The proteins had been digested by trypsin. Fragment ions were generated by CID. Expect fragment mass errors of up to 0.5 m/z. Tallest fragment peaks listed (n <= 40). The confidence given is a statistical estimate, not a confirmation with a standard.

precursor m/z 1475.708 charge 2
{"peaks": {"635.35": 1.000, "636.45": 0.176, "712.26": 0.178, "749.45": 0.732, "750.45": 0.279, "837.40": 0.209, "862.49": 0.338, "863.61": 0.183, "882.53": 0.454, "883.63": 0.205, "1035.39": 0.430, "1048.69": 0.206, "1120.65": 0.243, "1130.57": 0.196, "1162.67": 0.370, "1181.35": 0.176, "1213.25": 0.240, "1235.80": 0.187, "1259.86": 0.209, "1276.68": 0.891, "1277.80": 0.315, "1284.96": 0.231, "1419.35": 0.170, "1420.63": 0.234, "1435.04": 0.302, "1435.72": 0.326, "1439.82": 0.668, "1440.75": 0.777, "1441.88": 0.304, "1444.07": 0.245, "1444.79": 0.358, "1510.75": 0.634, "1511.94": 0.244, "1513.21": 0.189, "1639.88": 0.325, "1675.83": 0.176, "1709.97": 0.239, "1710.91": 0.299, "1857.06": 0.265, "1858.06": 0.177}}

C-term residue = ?
K (lysine).

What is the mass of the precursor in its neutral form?
It comes to 2949.401 Da, via (m/z − 1.00728) × 2.

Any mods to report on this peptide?
Yes, this peptide has oxidation on M13.

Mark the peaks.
{"y(5)": 635.35, "y(5) isotope": 636.45, "y(6)": 749.45, "y(6) isotope": 750.45, "y(7)": 862.49, "y(7) isotope": 863.61, "b(10)": 882.53, "b(10) isotope": 883.63, "y(17)++": 1035.39, "y(8)": 1048.69, "y(9)": 1162.67, "y(21)++": 1213.25, "y(10)": 1276.68, "y(10) isotope": 1277.80, "y(26)++": 1419.35, "y(11)": 1439.82, "b(15)": 1440.75, "b(15) isotope": 1441.88, "y(12)": 1510.75, "y(12) isotope": 1511.94, "y(14)": 1709.97, "y(14) isotope": 1710.91, "y(15)": 1857.06, "y(15) isotope": 1858.06}

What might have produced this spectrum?
LQAAAAADGLPDM(ox)AQAYNNWLNPYIDK [near certain, 99%]

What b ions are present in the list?
b10 and b15.

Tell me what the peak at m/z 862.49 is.
m/z 862.49 is identified as y(7), representing the last 7 residues (LNPYIDK), charge 1+.

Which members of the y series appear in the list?
y5, y6, y7, y8, y9, y10, y11, y12, y14, y15, y17, y21 and y26.